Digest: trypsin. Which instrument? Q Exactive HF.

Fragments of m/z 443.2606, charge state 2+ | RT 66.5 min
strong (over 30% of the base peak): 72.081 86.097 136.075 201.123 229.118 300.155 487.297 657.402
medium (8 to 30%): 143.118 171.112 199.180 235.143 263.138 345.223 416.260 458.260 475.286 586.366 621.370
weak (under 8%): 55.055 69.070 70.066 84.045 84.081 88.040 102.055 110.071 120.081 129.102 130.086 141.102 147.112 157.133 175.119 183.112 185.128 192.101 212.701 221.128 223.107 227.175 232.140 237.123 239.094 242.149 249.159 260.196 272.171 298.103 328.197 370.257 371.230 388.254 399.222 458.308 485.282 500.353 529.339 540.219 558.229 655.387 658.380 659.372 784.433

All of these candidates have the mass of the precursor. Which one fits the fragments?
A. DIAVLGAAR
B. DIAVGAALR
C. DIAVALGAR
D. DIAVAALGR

D = DIAVAALGR.

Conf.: firm, 99%
Annotated peaks: 175.119 -> y1+ +R, 232.140 -> y2+ +G, 345.223 -> y3+ +L, 416.260 -> y4+ +A, 487.297 -> y5+ +A, 586.366 -> y6+ +V, 657.402 -> y7+ +A, 229.118 -> b2+ +DI, 300.155 -> b3+ +A, 399.222 -> b4+ +V, 328.197 -> y3-NH3+, 88.040 -> a1+, 201.123 -> a2+, 371.230 -> a4+, 143.118 -> internal AV-CO, 157.133 -> internal IA-CO, 171.112 -> internal AV, 185.128 -> internal IA, 242.149 -> internal AVA, 72.081 -> imm. V, 86.097 -> imm. L/I